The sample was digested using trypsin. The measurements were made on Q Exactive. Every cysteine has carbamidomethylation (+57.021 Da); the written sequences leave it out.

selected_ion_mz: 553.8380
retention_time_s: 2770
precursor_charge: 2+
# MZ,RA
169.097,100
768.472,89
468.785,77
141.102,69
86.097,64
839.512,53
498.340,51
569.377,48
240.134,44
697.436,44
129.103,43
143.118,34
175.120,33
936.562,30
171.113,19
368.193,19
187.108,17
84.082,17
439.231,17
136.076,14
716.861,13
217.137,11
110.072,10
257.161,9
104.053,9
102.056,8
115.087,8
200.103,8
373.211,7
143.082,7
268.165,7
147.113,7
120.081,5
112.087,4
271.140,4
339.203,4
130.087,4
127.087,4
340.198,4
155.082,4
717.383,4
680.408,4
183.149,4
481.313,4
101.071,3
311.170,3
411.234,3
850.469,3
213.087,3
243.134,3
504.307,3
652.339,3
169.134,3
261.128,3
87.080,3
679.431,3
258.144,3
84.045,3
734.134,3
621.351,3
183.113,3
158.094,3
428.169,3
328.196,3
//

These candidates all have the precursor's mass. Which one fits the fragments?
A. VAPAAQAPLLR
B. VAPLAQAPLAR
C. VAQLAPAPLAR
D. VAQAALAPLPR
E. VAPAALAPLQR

Answer: A
Ion matches (b and y): 12 for A, 8 for B, 5 for C, 5 for D and 10 for E.

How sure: 99%
Peak labels:
| m/z | ion |
|---|---|
| 175.120 | y1 |
| 498.340 | y4 |
| 569.377 | y5 |
| 697.436 | y6 |
| 768.472 | y7 |
| 839.512 | y8 |
| 936.562 | y9 |
| 468.785 | y9++ |
| 504.307 | y10++ |
| 171.113 | b2 |
| 268.165 | b3 |
| 339.203 | b4 |
| 158.094 | y1-NH3 |
| 481.313 | y4-NH3 |
| 680.408 | y6-NH3 |
| 143.118 | a2 |
| 115.087 | int AA-CO |
| 141.102 | int AP-CO |
| 143.082 | int AA |
| 169.097 | int AP |
| 200.103 | int AQ |
| 240.134 | int APA |
| 271.140 | int AAQ |
| 311.170 | int APAA |
| 368.193 | int PAAQ |
| 439.231 | int PAAQA |
| 84.045 | imm Q-NH3 |
| 86.097 | imm L/I |
| 101.071 | imm Q |
| 112.087 | imm R-NH3 |